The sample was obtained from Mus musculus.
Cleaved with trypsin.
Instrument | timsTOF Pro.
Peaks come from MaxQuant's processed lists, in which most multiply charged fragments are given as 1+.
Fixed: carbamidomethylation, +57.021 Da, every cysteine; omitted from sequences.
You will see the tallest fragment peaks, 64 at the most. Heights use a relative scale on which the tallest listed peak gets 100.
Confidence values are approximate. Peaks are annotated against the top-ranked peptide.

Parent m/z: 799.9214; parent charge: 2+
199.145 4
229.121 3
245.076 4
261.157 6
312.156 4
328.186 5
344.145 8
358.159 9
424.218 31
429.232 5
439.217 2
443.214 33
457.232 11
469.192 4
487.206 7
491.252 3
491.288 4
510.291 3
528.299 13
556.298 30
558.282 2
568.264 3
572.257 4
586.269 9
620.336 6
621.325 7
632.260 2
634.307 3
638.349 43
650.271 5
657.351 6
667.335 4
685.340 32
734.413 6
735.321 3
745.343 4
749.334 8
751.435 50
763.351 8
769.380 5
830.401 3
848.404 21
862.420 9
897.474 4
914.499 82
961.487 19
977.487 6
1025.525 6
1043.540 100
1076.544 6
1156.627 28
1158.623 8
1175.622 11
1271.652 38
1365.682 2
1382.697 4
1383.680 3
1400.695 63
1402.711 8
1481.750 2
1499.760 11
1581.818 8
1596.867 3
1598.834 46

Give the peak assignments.
261.16 = y2+; 424.22 = y3+; 638.35 = y4+; 751.44 = y5+; 914.50 = y6+; 1043.54 = y7+; 1156.63 = y8+; 1271.65 = y9+; 1400.70 = y10+; 1499.76 = y11+; 199.15 = b2+; 328.19 = b3+; 443.21 = b4+; 556.30 = b5+; 685.34 = b6+; 848.40 = b7+; 961.49 = b8+; 1175.62 = b9+; 620.34 = y4-H2O+; 621.33 = y4-NH3+; 734.41 = y5-NH3+; 897.47 = y6-NH3+; 1025.53 = y7-H2O+; 1383.68 = y10-NH3+; 1481.75 = y11-H2O+; 667.34 = b6-H2O+; 830.40 = b7-H2O+; 528.30 = a5+; 1598.83 = parent+; 245.08 = int. ED; 344.15 = int. VED; 358.16 = int. EDI; 457.23 = int. VEDI; 487.21 = int. EDIE; 491.29 = int. YLK[+86.0368]

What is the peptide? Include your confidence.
{"VVEDIEYLK[+86.0368]YNK": "very likely, 90%"}

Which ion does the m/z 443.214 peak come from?
m/z 443.214, ion b4+, the first 4 residues (VVED), charge 1+.